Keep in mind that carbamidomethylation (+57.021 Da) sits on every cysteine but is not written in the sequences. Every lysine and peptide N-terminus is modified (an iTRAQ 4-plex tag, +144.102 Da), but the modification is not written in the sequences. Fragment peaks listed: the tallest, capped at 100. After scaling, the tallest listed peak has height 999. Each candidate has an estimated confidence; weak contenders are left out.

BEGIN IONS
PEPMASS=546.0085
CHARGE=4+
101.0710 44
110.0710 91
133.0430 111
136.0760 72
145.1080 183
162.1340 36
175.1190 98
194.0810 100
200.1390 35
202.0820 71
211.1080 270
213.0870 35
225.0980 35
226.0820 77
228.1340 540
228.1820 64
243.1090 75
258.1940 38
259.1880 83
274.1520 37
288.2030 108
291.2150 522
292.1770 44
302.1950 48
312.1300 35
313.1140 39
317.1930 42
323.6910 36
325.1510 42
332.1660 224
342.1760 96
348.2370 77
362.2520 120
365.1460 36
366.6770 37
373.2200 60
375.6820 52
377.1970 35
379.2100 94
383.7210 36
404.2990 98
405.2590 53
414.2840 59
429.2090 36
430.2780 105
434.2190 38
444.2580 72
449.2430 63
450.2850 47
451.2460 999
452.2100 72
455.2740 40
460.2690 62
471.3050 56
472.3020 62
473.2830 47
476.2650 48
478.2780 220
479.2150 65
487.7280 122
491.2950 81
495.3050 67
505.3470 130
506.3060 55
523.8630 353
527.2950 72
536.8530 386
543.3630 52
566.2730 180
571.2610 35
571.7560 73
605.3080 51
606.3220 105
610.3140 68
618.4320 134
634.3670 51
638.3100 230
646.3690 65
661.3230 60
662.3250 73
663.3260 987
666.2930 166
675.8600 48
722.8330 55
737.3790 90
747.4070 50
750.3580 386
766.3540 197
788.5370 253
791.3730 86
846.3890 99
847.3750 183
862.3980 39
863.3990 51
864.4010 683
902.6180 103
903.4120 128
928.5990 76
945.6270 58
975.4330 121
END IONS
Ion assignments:
- Imm-Q, 101.0710
- Imm-H, 110.0710
- Imm-C(cam), 133.0430
- intact tag, 145.1080
- y(1), 291.2150
- b(1), 292.1770
- y(2), 362.2520
- b(2), 379.2100
- a(3), 450.2850
- y(6)++, 452.2100
- b(3)-H2O, 460.2690
- y(3)-H2O, 473.2830
- b(3), 478.2780
- y(3), 491.2950
- y(8)-H2O++, 571.2610
- y(8)-NH3++, 571.7560
- y(4), 606.3220
- a(4), 610.3140
- b(4), 638.3100
- y(10)++, 666.2930
- y(11)++, 722.8330
- b(5), 737.3790
- y(5), 766.3540
- y(6), 903.4120
Leading candidate: FSVCVLGDQQHCDEAK
Match confidence: 90%
Modifications: only the fixed ones | Theoretical neutral mass: 2180.0234 Da | Error: -8.5 ppm | Matched intensity: 23% | Backbone bonds with an ion: 12 of 15 | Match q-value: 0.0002 | Protein: Ribosomal protein (Rpl10a, Q5XJF6) | Protein positions: 63-78 | Organism: Mus musculus | Precursor neutral mass: 2180.005 Da

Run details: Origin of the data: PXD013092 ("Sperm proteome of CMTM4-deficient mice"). Sample source (organism): Mus musculus. Sample conditions: material: sperm; itraq mix: Cmtm4 knockout and wild type. Digestion was done with trypsin. Instrument of acquisition: Q Exactive.